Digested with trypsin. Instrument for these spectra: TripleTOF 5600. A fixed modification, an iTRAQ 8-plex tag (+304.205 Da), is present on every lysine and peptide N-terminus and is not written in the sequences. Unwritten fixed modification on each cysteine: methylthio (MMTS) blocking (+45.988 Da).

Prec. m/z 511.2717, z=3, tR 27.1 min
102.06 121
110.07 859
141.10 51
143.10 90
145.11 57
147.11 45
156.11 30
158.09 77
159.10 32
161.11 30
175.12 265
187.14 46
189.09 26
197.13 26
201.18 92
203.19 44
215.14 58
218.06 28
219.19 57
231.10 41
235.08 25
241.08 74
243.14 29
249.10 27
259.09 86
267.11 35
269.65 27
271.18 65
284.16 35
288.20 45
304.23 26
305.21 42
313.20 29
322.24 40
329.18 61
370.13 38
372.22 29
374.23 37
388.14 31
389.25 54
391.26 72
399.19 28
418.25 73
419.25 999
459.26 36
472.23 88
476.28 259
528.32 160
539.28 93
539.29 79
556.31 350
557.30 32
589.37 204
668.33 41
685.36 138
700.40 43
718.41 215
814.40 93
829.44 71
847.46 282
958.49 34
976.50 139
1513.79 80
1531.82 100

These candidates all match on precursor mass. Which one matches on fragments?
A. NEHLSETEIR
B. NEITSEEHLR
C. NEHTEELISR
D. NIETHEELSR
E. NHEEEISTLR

Answer: E
b and y ions with a match: 5 for A, 3 for B, 4 for C, 2 for D and 13 for E.

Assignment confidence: near certain, 99%
Fragment assignments: 102.06 (Imm-E); 110.07 (Imm-H); 158.09 (y(1)-17); 175.12 (y(1)); 187.14 (internal TL-28); 189.09 (internal ST); 197.13 (internal TL-18); 215.14 (internal TL); 231.10 (internal EE-28); 241.08 (internal EE-18); 243.14 (internal EI); 249.10 (internal HE-18); 259.09 (internal EE); 267.11 (internal HE); 271.18 (y(2)-17); 288.20 (y(2)); 305.21 (cleaved tag); 370.13 (internal EEE-18); 372.22 (y(3)-17); 388.14 (internal EEE); 389.25 (y(3)); 391.26 (a(1)); 399.19 (b(4)-17^2); 419.25 (b(1)); 459.26 (y(4)-17); 472.23 (b(5)^2); 476.28 (y(4)); 528.32 (a(2)); 539.29 (b(2)-17); 556.31 (b(2)); 589.37 (y(5)); 668.33 (b(3)-17); 685.36 (b(3)); 700.40 (y(6)-18); 718.41 (y(6)); 814.40 (b(4)); 829.44 (y(7)-18); 847.46 (y(7)); 958.49 (y(8)-18); 976.50 (y(8))